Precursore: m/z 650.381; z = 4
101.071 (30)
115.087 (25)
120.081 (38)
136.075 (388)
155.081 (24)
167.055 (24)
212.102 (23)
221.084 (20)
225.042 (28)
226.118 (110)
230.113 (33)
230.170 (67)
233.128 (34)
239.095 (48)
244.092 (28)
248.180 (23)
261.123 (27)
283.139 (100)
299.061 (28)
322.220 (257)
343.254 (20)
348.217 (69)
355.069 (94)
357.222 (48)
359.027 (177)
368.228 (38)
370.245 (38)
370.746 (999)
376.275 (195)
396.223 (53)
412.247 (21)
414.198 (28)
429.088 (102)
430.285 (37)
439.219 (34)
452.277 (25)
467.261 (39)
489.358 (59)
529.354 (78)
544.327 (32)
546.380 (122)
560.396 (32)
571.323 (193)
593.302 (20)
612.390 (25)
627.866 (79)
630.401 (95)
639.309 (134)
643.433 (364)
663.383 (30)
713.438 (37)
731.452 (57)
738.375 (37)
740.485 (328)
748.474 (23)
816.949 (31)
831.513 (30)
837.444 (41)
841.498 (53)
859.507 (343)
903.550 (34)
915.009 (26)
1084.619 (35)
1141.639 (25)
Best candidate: (tmt)-LSVTTQPQGLAGDVVYPPGIK(tmt) (0.99)
Modified residues: a TMT 6/10/11-plex tag on the N-terminus and a TMT 6/10/11-plex tag on K21
Formula: C113[13C]8H198N26[15N]2O34
Theoretical neutral mass: 2597.4834 Da
Bond coverage: 14 of 20
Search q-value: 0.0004
Precursor neutral mass: 2597.495 Da
Order not fixed by the main ion series: P7-Q8, L10-V15
Assigned peaks: 101.071 = Imm-Q, 136.075 = Imm-Y, 155.081 = internal PG, 212.102 = internal TQ-H2O, 226.118 = internal QP, 230.113 = internal TQ, 230.170 = whole tag, 233.128 = internal YP-CO, 244.092 = internal AGD, 261.123 = internal YP, 283.139 = internal PQG, 322.220 = y4²⁺, 343.254 = b1, 370.746 = y5²⁺, 376.275 = y1, 396.223 = internal PQGL, 430.285 = b2, 452.277 = y6²⁺, 467.261 = internal PQGLA, 489.358 = y2, 529.354 = b3, 546.380 = y3, 612.390 = b4-H2O, 630.401 = b4, 643.433 = y4, 713.438 = b5-H2O, 731.452 = b5, 740.485 = y5, 831.513 = a6, 841.498 = b6-H2O, 859.507 = b6, 903.550 = y6, 1084.619 = b8, 1141.639 = b9

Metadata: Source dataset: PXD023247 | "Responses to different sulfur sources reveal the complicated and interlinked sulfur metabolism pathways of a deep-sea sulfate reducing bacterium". Organism of origin: Oceanidesulfovibrio marinus. Cells lysed by sonication in 8 M urea; reduced, alkylated, trypsin digested; TMT labelled, pooled; high-pH reverse-phase fractionation; nanoLC-MS/MS on Q Exactive Plus, NSI positive mode, data-dependent acquisition. Conditions of this sample: run type: fraction series; strain: CS1; material: cells. Proteolysis: trypsin. Instrument: Q Exactive Plus, HCD.